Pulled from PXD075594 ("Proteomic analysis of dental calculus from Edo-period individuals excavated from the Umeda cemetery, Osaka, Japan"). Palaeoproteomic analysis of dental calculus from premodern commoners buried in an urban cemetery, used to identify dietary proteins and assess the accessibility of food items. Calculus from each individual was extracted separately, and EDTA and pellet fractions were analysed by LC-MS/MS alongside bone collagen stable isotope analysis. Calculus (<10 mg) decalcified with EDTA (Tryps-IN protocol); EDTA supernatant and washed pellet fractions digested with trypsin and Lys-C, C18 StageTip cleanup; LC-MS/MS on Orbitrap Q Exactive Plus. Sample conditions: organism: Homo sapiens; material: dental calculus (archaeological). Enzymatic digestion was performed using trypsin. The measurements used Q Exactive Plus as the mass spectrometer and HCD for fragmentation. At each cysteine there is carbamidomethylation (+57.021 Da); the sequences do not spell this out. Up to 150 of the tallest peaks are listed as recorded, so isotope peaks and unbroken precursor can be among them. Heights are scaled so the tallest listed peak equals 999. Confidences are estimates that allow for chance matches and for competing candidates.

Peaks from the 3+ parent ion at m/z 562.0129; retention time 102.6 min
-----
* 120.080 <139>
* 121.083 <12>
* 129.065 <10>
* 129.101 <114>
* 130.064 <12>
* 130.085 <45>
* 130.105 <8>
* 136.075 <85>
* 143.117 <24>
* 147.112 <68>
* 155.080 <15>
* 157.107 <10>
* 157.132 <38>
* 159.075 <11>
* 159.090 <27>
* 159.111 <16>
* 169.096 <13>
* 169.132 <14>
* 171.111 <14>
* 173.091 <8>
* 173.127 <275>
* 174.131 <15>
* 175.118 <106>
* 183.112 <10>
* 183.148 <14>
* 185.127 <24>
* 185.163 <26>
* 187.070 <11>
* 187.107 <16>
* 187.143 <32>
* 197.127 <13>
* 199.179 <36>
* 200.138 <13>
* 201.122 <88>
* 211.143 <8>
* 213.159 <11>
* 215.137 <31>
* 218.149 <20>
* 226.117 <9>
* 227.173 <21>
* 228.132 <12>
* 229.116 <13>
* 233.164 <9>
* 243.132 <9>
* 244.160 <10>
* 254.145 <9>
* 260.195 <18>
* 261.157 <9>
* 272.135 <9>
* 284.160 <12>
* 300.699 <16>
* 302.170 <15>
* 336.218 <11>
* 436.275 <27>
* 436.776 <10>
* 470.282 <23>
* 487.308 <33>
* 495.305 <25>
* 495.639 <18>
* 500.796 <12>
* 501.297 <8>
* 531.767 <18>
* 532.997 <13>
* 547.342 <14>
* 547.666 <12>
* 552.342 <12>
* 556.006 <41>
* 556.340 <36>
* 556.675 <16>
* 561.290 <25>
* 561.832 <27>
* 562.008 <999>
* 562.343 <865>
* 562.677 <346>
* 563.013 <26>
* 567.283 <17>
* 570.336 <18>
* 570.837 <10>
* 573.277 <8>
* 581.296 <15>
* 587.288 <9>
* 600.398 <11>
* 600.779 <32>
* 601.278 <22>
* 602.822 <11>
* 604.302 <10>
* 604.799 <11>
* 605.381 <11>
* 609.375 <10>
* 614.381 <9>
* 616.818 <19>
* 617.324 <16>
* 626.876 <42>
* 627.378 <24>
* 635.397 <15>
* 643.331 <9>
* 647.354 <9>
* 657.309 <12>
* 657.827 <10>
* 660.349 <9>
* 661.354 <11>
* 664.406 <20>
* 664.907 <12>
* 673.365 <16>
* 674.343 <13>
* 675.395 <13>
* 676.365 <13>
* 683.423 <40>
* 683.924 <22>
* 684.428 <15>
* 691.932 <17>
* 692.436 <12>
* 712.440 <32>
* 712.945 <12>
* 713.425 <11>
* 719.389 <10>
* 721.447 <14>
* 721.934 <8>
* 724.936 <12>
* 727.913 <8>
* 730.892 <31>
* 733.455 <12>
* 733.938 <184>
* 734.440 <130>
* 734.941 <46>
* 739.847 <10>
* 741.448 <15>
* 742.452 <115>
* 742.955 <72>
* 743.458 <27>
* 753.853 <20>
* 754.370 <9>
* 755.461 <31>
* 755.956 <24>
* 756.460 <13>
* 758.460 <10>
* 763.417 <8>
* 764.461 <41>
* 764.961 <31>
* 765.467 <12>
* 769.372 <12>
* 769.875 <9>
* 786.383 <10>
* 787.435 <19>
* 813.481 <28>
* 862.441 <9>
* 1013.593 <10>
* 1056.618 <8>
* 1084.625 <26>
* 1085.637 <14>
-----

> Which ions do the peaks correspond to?
175.118 = y1 | 487.308 = y4 | 244.160 = y4^2 | 600.398 = y5 | 300.699 = y5^2 | 336.218 = y6^2 | 758.460 = y7 | 436.275 = y8^2 | 500.796 = y9^2 | 635.397 = y11^2 | 691.932 = y12^2 | 742.452 = y13^2 | 495.305 = y13^3 | 532.997 = y14^3 | 201.122 = b2 | 302.170 = b3 | 813.481 = b7 | 1013.593 = b9 | 1084.625 = b10 | 755.461 = b14^2 | 157.107 = y1-18 | 470.282 = y4-17 | 570.336 = y10-17^2 | 626.876 = y11-17^2 | 683.423 = y12-17^2 | 733.455 = y13-18^2 | 733.938 = y13-17^2 | 183.112 = b2-18 | 284.160 = b3-18 | 173.127 = a2 | 556.006 = precursor-18^3 | 562.008 = precursor^3 | 143.117 = LG-28 internal | 157.132 = AL-28 internal | 159.075 = SA internal | 171.111 = LG internal | 185.127 = AL internal | 187.143 = IT-28 internal | 197.127 = IT-18 internal | 199.179 = LL-28 internal | 215.137 = IT internal | 227.173 = LL internal | 243.132 = EL internal | 174.131 = a2+i | 436.776 = y8^2+i | 495.639 = y13^3+i | 501.297 = y9^2+i | 556.340 = precursor-18^3+i | 556.675 = precursor-18^3+2i | 562.343 = precursor^3+i | 562.677 = precursor^3+2i | 563.013 = precursor^3+3i | 570.837 = y10-17^2+i | 627.378 = y11-17^2+i | 683.924 = y12-17^2+i | 684.428 = y12-17^2+2i | 692.436 = y12^2+i | 734.440 = y13-17^2+i | 734.941 = y13-17^2+2i | 742.955 = y13^2+i | 743.458 = y13^2+2i | 755.956 = b14^2+i | 756.460 = b14^2+2i | 1085.637 = b10+i

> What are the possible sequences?
SITLLRELSALGVRR - confident, 99%